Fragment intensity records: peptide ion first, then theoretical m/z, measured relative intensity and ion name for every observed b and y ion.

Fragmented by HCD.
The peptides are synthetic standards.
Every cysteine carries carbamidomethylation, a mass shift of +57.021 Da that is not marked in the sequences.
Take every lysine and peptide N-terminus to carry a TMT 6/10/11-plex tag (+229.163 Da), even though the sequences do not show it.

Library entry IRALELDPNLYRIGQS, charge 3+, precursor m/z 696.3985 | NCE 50
106.050	9	y1
234.108	3	y2
250.181	50	b2^2
285.700	18	b3^2
291.130	2	y3
343.254	36	b1
406.763	56	b5^2
463.305	12	b6^2
499.355	14	b2
520.819	100	b7^2
560.315	8	y5
569.345	9	b8^2
570.393	8	b3
626.367	16	b9^2
683.477	7	b4
723.378	17	y6
812.519	27	b5
836.462	11	y7
925.603	3	b6
950.505	9	y8
1040.630	21	b7
1047.558	23	y9
1251.726	2	b9

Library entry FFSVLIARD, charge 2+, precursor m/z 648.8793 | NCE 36
290.146	6	y2
361.183	4	y3
377.239	25	b1
474.267	3	y4
524.307	18	b2
582.361	33	b8^2
587.351	8	y5
611.339	24	b3
686.420	6	y6
710.407	63	b4
773.452	21	y7
823.492	100	b5
920.520	42	y8
936.576	23	b6
1007.613	16	b7

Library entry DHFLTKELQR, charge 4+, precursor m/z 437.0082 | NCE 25
175.119	4	y1
241.632	17	b2^2
303.178	2	y2
315.166	25	b3^2
345.197	8	b1
371.708	8	b4^2
400.910	4	b6^3
416.262	8	y3
421.926	4	y8^3
443.924	6	b7^3
451.785	16	y5^2
467.612	3	y9^3
481.618	1	b8^3
482.256	63	b2
502.309	100	y6^2
524.305	2	b9^3
545.304	7	y4
558.851	84	y7^2
629.324	11	b3
632.385	23	y8^2

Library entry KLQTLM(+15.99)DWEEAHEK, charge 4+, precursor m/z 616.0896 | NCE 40
294.218	6	b1^2
321.692	56	y3^2
350.760	6	b2^2
357.211	14	y4^2
376.276	65	y1
414.789	19	b3^2
421.732	5	y5^2
465.313	30	b4^2
505.318	100	y2
521.855	31	b5^2
579.293	6	y7^2
595.373	12	b6^2
642.377	48	y3
652.886	43	b7^2
713.414	25	y4
745.926	12	b8^2
810.447	11	b9^2
828.571	5	b3
842.457	15	y5
874.968	6	b10^2
929.618	4	b4
971.500	7	y6
1042.703	2	b5
1157.579	1	y7

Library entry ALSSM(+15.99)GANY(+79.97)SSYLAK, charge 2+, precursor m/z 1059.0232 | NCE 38
301.207	82	b1
376.276	100	y1
414.291	62	b2
447.313	76	y2
501.323	46	b3
560.397	44	y3
588.355	34	b4
723.460	24	y4
735.391	7	b5
792.412	4	b6
810.492	16	y5
863.449	5	b7
897.524	19	y6
977.492	4	b8
1140.554	7	y7
1254.597	7	y8
1325.634	4	y9
1382.656	9	y10

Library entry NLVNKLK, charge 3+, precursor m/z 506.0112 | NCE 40
344.213	95	b1
376.276	100	y1
423.812	11	y3^2
457.297	74	b2
480.834	31	y4^2
489.360	54	y2
514.337	31	b5^2
530.368	46	y5^2
556.366	51	b3
570.879	17	b6^2
586.910	39	y6^2
670.409	28	b4
846.618	7	y3
960.661	20	y4
1059.729	9	y5

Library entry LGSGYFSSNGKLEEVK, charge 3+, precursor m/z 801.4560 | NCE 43
343.254	53	b1
376.276	100	y1
400.276	33	b2
475.344	38	y2
487.308	29	b3
544.329	36	b4
602.389	2	y6^2
604.387	21	y3
630.900	3	y7^2
707.393	31	b5
733.429	17	y4
774.953	4	y10^2
778.927	4	b11^2
846.513	13	y5
854.461	11	b6
941.493	7	b7
1028.525	3	b8
1142.568	5	b9
1199.589	4	b10